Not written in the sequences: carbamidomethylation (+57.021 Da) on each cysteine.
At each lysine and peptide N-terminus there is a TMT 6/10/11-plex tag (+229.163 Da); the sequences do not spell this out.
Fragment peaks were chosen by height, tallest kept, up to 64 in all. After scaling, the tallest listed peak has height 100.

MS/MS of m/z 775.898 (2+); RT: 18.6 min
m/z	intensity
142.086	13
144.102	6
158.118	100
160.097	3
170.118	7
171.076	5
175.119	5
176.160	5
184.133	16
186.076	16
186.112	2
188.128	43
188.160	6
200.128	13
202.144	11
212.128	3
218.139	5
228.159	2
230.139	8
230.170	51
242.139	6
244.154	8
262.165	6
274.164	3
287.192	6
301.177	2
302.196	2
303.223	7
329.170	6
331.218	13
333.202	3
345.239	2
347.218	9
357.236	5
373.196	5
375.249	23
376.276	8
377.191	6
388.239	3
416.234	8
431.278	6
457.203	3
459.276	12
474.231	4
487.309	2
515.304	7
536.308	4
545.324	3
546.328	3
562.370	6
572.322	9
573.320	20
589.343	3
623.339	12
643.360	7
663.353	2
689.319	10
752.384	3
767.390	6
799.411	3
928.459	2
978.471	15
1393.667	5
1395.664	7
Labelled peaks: y1 at 376.28; y2 at 536.31; y3 at 623.34; y4 at 752.38; y6 at 978.47; b1 at 331.22; b2 at 459.28; b3 at 573.32; b5 at 799.41; b6 at 928.46; a1 at 303.22; a2 at 431.28; a3 at 545.32; precursor-NH3++ at 767.39; cleaved tag at 230.17
Call: TQNPEESCK (prob. 99%)
Mods: only the fixed ones; Molecular formula: C58[13C]8H109N15[15N]2O23S; Calculated monoisotopic mass: 1549.7812 Da; Share of listed intensity explained: 27%; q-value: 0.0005; Protein: Myosin XVIIIb (Myo18b, E9PV66); Protein positions: 449-457; Protein's organism: Mus musculus; Measured neutral mass: 1549.781 Da; Order not shown by the fragments: P4-E5

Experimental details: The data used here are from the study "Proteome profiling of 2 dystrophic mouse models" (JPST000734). Species: Mus musculus. Conditions of this sample: strain: C57BL/6 background; material: tibialis anterior muscle; health: mixed: healthy and Duchenne muscular dystrophy models; multiplexed genotypes: wild type, mdx, mdx52 (3 mice each); fraction: IEF fraction 52. Proteins were cut into peptides with trypsin. The spectra come from Q Exactive, and fragmentation was by HCD.